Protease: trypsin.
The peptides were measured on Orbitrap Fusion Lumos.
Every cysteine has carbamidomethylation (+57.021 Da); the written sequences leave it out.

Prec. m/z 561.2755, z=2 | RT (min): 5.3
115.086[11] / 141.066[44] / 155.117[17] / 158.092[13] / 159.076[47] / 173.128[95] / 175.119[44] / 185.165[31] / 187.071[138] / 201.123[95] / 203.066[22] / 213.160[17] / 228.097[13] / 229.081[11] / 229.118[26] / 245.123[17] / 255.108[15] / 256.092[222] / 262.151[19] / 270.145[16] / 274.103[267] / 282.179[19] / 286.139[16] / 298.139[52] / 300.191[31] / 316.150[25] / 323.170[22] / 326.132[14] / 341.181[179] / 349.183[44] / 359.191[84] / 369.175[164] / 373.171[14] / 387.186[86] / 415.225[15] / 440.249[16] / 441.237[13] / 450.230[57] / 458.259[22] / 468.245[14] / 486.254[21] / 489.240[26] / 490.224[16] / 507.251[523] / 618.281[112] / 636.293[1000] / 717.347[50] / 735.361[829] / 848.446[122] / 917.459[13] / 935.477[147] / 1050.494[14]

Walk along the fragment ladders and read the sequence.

With a charge of 2+, the precursor at m/z 561.2755 amounts to 1120.536 Da as a neutral molecule.

y ions, from the C-terminus, starting at water plus a proton (19.018):
y1 175.119: +156.101 = R
y2 262.151: +87.032 = S
y3 349.183: +87.032 = S
y4 450.230: +101.047 = T
y5 507.251: +57.021 = G
y6 636.293: +129.042 = E
y7 735.361: +99.068 = V
y8 848.446: +113.085 = L/I
y9 935.477: +87.031 = S
y10 1050.494: +115.017 = D
Last y ion to whole peptide (MH+): 71.05 = A

The b series is read from the N-terminus and starts from a proton (1.007):
b? 187.071: +186.064 = a gap (could be W, or A + D, or E + G, in either order)
b? 274.103: +87.032 = S
b? 387.186: +113.083 = L/I
b? 486.254: +99.068 = V

Answer: the peptide is ADSLVEGTSSR, with calculated mass 1120.536 Da. Telling L from I takes more than these masses.

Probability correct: 99%
Peak assignments: [(158.092, "y1-NH3"), (159.076, "a2"), (173.128, "int. SL-CO"), (175.119, "y1"), (185.165, "int. LV-CO"), (187.071, "b2"), (201.123, "int. SL"), (203.066, "int. DS"), (213.160, "int. LV"), (229.118, "int. VE"), (245.123, "y2-NH3"), (256.092, "b3-H2O"), (262.151, "y2"), (274.103, "b3"), (282.179, "int. SLV-H2O"), (286.139, "int. VEG"), (298.139, "int. DSL-H2O"), (300.191, "int. SLV"), (316.150, "int. DSL"), (349.183, "y3"), (359.191, "a4"), (369.175, "b4-H2O"), (387.186, "b4"), (450.230, "y4"), (458.259, "a5"), (468.245, "y9++"), (486.254, "b5"), (489.240, "y5-H2O"), (490.224, "y5-NH3"), (507.251, "y5"), (618.281, "y6-H2O"), (636.293, "y6"), (717.347, "y7-H2O"), (735.361, "y7"), (848.446, "y8"), (917.459, "y9-H2O"), (935.477, "y9"), (1050.494, "y10")]